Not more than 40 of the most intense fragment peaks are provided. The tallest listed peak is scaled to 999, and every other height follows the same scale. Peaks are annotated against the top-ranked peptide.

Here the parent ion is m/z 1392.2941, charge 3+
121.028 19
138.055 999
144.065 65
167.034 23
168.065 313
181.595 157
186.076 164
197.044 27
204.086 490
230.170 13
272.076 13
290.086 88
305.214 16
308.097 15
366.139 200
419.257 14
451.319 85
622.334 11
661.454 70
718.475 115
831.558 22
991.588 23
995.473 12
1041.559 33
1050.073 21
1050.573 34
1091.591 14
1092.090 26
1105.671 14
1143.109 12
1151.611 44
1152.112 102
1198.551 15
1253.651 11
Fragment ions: y1 +K[+304.2071] (451.319), y3 +PL (661.454), y4 +G (718.475), y5 +I (831.558), y6 +C[+57.0215] (991.588), b1 +[+304.2071]-N (419.257), b6 (995.473), ox HexNAc fragment (138.055), ox HexNAc fragment (144.065), ox HexNAc-2H2O (168.065), ox HexNAc-H2O (186.076), ox HexNAc (204.086), ox NeuGc-H2O (290.086), ox NeuGc (308.097), ox HexHexNAc (366.139), Y0 2+ (1050.073), Y1 2+ (1151.611), cleaved tag (305.214), Y0 2+ iso1 (1050.573), Y1 2+ iso1 (1152.112)
Potential peptides:
- [+304.2071]-N[+2074.7094]STLC[+57.0215]DLC[+57.0215]IGPLK[+304.2071] via the M+1 peak - 90%
Modified residues: a TMTpro tag on the N-terminus, an N-glycan of composition HexNAc4Hex4NeuGc2 on N1, carbamidomethylation on C5, carbamidomethylation on C8 and a TMTpro tag on K13 | Backbone bonds with an ion: 7 of 12 | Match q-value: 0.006 | Precursor neutral mass: 4173.860 Da (M+1 peak) | Residues the ladder does not order: S2-D6, P11-L12

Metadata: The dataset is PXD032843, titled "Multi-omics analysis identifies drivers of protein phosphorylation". Sample organism: Mus musculus. Sample conditions: strain: Collaborative Cross strains (mixed in multiplex); material: heart; treatment: fasted 6 hours; extract: Fe-NTA phosphopeptide enrichment; multiplexed samples: male and female mice of 58 Collaborative Cross strains plus pooled reference. Digestion: trypsin. Spectra were acquired by HCD fragmentation.